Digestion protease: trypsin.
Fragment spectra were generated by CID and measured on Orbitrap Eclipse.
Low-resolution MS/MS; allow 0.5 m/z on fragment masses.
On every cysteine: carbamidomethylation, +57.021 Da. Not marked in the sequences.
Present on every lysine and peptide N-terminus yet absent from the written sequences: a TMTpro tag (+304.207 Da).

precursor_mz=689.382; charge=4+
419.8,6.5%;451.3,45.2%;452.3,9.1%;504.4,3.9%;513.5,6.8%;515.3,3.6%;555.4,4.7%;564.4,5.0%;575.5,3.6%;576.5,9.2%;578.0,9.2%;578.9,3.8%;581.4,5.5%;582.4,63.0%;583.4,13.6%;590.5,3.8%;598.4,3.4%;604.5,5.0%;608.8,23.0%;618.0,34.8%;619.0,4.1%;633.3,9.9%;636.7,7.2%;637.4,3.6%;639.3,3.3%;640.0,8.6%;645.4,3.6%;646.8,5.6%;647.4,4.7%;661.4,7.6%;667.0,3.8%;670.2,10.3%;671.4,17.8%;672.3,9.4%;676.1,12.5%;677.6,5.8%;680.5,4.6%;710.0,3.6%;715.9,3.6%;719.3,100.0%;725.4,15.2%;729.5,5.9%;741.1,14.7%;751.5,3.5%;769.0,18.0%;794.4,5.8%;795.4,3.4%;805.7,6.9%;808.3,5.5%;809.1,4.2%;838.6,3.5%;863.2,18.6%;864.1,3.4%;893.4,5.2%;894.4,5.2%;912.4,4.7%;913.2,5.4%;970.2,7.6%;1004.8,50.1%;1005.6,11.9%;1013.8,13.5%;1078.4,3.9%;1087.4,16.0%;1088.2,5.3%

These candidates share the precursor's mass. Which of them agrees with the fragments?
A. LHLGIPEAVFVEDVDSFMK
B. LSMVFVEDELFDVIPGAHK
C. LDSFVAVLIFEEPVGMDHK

A

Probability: 99%
Peak identities: 451.3 (y1) | 582.4 (y2) | 729.5 (y3) | 555.4 (b2) | 725.4 (b4) | 838.6 (b5) | 618.0 (b9(2+)) | 741.1 (b11(2+)) | 863.2 (b13(2+)) | 970.2 (b15(2+)) | 1013.8 (b16(2+)) | 1087.4 (b17(2+)) | 608.8 (b9-H2O(2+)) | 1004.8 (b16-H2O(2+)) | 452.3 (y1 M+1) | 583.4 (y2 M+1)